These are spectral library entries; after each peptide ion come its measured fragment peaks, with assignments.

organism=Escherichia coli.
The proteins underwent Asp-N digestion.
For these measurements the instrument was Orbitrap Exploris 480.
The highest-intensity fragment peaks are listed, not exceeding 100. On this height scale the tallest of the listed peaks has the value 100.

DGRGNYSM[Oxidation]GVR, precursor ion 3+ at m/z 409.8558
<pre>
129.1024,2 GV-CO internal
136.0759,83 immonium Y
144.0633,28
153.0662,5
154.0500,3
157.0974,2 GV internal
175.1192,17 y1
185.0980,1
200.0379,1
207.6269,12
223.1077,2
225.0511,1
226.6039,2
231.1567,1
233.0948,2
233.6244,1
242.1378,4
260.6354,2
270.1566,2
274.0214,2
274.1364,2 y5-H2O^2+
274.1875,4 y2
279.6250,2
295.6380,3
296.0032,2
296.1724,4
309.1437,3
314.1823,3 y3-NH3
314.6284,3
315.1777,5
323.6328,3 b6-NH3^2+
331.2093,74 y3
341.1455,2
344.1464,5
352.6596,4
366.6568,7 b7-H2O^2+
367.1481,5 b7-NH3^2+
385.1945,5 GRGN internal
386.1787,3 b4
387.2229,6
395.2039,2
397.2195,4
403.2055,4
404.5155,2
413.1891,1
414.2465,52 y4-CH4SO
433.1208,1
448.2302,2
449.1796,1 b8^2+
455.2003,5
460.2346,1 y4-H2O
465.1842,3
469.1421,2
472.2267,8 a5
474.2554,1
478.2449,63 y4
482.2115,3 b5-H2O
483.1956,8 b5-NH3
483.2682,11
500.2219,72 b5
501.2785,42 y5-CH4SO
511.2627,2
520.2615,2
522.2771,1
542.2324,8
547.2663,5 y5-H2O
548.2590,1
562.2533,1
565.2772,45 y5
569.2440,6
575.2627,1
587.2545,2
600.2512,9
609.2369,1
618.2633,34
626.2651,2
635.2903,100 a6
645.2743,2 b6-H2O
646.2574,2 b6-NH3
654.3685,5
660.2745,5
663.2852,57 b6
664.3410,2 y6-CH4SO
705.2922,6
715.2795,15
722.3231,5 a7
732.3068,16 b7-H2O
750.3177,19 b7
817.4322,24
935.1436,1
954.3727,1 b9
1048.5276,10 y10-CH4SO
1112.5328,2 y10
1128.5177,28
1145.5453,37
1163.5560,29
1192.5171,11
1209.5441,12
</pre>
Certainty: 99%

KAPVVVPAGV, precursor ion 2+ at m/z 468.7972
<pre>
120.0527,1
122.0813,5
129.0660,1 AG internal
129.1024,38
141.1024,16 AP-CO internal
157.0973,4 y2-H2O
163.0755,2
169.0973,38 AP internal
169.1337,6 PV-CO internal
175.1079,46 y2
183.1494,3
184.0497,1
197.1286,15 PV internal
199.1445,1 VV internal
214.1554,1
221.0967,1
226.1189,21 PAG internal
244.0033,1
244.1294,2
245.0967,2
246.1451,9 y3
249.1121,1
255.0886,1
256.1294,3
268.1659,6 APV internal
271.2133,3
282.1816,2
291.0809,1
296.1971,35 PVV internal
297.7025,2 b6^2+
299.2080,6
307.1155,1
321.1283,3
323.0804,2
325.1873,5 y4-H2O
339.2395,2
341.0912,1
343.1978,88 y4
343.2815,1
349.1438,3
351.2032,1
351.2397,1
353.2549,3
363.2497,1
367.2343,7 APVV internal
367.2706,6
368.2281,3
368.2645,2
370.2816,2
379.2341,1 b4-NH3
379.2704,2
395.2656,40 PVVV internal
398.2764,4
399.2715,4
411.0967,1
424.2551,2
438.3078,2
442.2664,24 y5
450.3080,1
451.1264,1
451.1897,1
466.3029,9
478.3029,5 b5-NH3
478.3369,1
487.1482,2
492.3184,1 PVVVP internal
495.3293,34 b5
507.3656,1
523.3173,2
523.3605,1
531.0652,1
533.0824,2
549.3760,2
563.3556,4 PVVVPA internal
566.4029,23 a6
576.3869,3 b6-H2O
577.3707,11 b6-NH3
593.3939,5
594.3978,100 b6
620.3719,2
620.4136,3
651.4199,1
663.4194,5
691.4497,14 b7
720.4397,4
734.4927,6 a8
744.4761,1 b8-H2O
761.4930,2
762.4874,37 b8
791.5151,3 a9
819.5091,37 b9
849.4940,3
</pre>
Certainty: 98%

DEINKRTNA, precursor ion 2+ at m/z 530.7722
<pre>
122.0811,2
127.0390,10
129.1022,3
144.0632,98
145.0496,6
145.4775,1
149.0449,1
159.0764,2
162.1034,1
166.0522,7
173.0446,2
185.0562,1
187.0183,1
187.0714,2 y2-NH3
216.0978,2
217.0819,11 a2
221.0845,4
236.9871,2
239.0950,4
245.0770,16 b2
247.0393,9
248.0004,1
248.9871,2
257.0320,1
266.9980,12
274.0212,6
278.9980,1
287.0424,2
292.0313,1
296.0029,11
299.0627,2
303.0710,1
305.0844,3
307.0605,2
309.0082,3
321.0088,2
321.0492,2
323.0060,2
332.0622,1
333.0082,2
339.0185,1
341.0796,1
349.0710,3
351.0182,2
355.0700,3
367.0811,3
367.1104,5
368.0718,1
369.0291,3
369.0854,2
371.9878,1
373.2191,2
381.6566,1
382.0312,2
387.0390,1
398.9501,3
406.8148,1
409.9438,2
409.9959,27
410.0234,2
410.0535,2
411.0439,4
413.0698,4
416.9224,2
416.9597,2
417.0642,6
443.1934,3
461.2466,5 y4
473.7602,2
478.2513,2
486.7421,4
516.0721,2
517.1302,2
521.7354,3
544.0833,2
545.0823,11
558.9904,2
560.9844,2
572.0797,2
572.3149,2 y5-NH3
573.0769,9
589.3411,8 y5
598.2938,2
615.1197,5
685.3732,2 y6-H2O
686.3578,5 y6-NH3
699.1393,3
703.3849,25 y6
735.1268,2
735.1630,6
735.2190,7
799.4422,2 y7-NH3
816.4683,36 y7
927.4989,5 y8-H2O
945.5096,8 y8
953.0986,2
989.5013,18
1043.5100,13
1051.0162,2
1060.5376,100 precursor
</pre>
Certainty: 99%